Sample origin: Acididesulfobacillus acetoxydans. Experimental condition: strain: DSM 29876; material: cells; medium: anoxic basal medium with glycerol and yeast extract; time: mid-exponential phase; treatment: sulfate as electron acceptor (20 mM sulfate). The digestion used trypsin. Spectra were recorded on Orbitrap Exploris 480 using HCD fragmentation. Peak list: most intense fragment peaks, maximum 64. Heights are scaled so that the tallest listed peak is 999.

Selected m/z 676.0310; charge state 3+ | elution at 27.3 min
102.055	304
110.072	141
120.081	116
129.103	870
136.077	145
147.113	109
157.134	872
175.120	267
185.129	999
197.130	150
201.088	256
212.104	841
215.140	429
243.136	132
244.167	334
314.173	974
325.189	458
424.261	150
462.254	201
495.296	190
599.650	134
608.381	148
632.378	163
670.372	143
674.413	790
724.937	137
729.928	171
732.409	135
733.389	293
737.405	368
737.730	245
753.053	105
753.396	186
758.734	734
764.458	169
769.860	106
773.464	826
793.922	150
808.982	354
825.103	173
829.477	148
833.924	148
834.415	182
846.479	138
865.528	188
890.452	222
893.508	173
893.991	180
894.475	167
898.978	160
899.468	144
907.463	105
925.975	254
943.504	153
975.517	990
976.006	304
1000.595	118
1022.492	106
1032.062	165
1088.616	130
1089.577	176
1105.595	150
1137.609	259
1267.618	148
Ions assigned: 129.103 y(1)-H2O; 244.167 y(2); 102.055 imm. E; 890.452 y(15)-NH3(2+); 898.978 y(15)(2+); 833.924 b(14)-NH3(2+); 136.077 imm. Y; 110.072 imm. H; 599.650 y(15)(3+); 120.081 imm. F; 147.113 y(1)
Candidate sequences:
* KTPNIDEVFIHYEPVPK, probability 60%